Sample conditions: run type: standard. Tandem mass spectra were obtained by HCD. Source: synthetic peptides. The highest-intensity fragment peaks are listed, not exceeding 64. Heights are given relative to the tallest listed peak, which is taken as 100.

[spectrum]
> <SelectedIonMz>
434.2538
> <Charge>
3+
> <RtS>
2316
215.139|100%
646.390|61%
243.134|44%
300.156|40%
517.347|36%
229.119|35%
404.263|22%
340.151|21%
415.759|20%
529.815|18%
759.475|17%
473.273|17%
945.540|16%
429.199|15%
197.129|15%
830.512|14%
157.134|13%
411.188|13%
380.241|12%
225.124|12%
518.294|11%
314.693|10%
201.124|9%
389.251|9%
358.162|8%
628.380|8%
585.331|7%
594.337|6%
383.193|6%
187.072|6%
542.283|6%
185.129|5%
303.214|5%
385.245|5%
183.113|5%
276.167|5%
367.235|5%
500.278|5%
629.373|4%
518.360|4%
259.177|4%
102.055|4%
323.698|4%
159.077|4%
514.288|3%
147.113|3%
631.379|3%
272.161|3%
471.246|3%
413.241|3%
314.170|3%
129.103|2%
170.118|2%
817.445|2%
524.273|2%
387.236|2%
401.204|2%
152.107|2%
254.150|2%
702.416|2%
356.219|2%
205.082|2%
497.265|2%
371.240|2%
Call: LELDAIELTRK [secure, 99%]
Formula: C57H101N15O19; Monoisotopic mass: 1299.7398 Da; Cleavages seen: 10 of 10
Fragment matches: 102.055 = immonium E; 129.103 = y1-H2O; 147.113 = y1; 157.134 = AI-CO internal; 159.077 = DA-CO internal; 185.129 = AI internal; 187.072 = DA internal; 201.124 = LD-CO internal; 215.139 = a2; 225.124 = b2-H2O; 229.119 = LD internal; 243.134 = b2; 259.177 = y4^2; 300.156 = LDA internal; 303.214 = y2; 314.170 = AIE internal; 314.693 = y5-H2O^2; 323.698 = y5^2; 340.151 = ELD-H2O internal; 356.219 = b3; 358.162 = ELD internal; 371.240 = LTR internal; 380.241 = y6^2; 387.236 = y3-NH3; 404.263 = y3; 413.241 = LDAI internal; 415.759 = y7^2; 429.199 = ELDA internal; 471.246 = b4; 473.273 = y8^2; 514.288 = a5; 517.347 = y4; 524.273 = b5-H2O; 529.815 = y9^2; 542.283 = b5; 585.331 = y10-H2O^2; 594.337 = y10^2; 628.380 = y5-H2O; 646.390 = y5; 759.475 = y6; 830.512 = y7; 945.540 = y8